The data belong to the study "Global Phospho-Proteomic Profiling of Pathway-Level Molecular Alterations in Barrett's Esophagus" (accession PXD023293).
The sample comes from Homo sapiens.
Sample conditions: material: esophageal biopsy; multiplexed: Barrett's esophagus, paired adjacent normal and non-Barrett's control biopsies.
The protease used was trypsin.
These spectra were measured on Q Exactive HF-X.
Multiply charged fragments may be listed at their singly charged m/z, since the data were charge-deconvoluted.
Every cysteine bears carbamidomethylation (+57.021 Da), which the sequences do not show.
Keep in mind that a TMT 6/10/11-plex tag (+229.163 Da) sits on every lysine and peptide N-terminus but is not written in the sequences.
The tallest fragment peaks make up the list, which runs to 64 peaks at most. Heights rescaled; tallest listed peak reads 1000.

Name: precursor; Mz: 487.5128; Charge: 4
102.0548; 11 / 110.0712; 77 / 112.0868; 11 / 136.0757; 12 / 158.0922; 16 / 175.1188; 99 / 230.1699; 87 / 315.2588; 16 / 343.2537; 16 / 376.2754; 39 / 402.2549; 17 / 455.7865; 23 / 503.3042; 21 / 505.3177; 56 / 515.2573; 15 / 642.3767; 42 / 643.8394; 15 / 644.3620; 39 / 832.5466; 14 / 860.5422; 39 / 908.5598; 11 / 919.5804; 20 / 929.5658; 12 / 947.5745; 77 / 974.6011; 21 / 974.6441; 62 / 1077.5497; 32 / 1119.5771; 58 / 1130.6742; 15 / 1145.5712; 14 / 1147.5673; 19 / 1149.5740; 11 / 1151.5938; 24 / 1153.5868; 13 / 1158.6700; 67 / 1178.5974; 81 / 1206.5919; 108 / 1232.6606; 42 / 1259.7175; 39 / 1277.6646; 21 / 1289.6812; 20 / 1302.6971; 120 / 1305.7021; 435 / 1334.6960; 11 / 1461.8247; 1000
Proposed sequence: TATPQQAQEVHEK plus a sodium ion in place of a proton (+21.982 Da), site not determined
How sure: 0.40
Alternatives: none found
Measured neutral mass: 1946.022 Da
Ion assignments:
102.0548 → immonium E
110.0712 → immonium H
230.1699 → cleaved tag
376.2754 → y1
402.2549 → b2
503.3042 → b3
505.3177 → y2
642.3767 → y3
1178.5974 → a9
1206.5919 → b9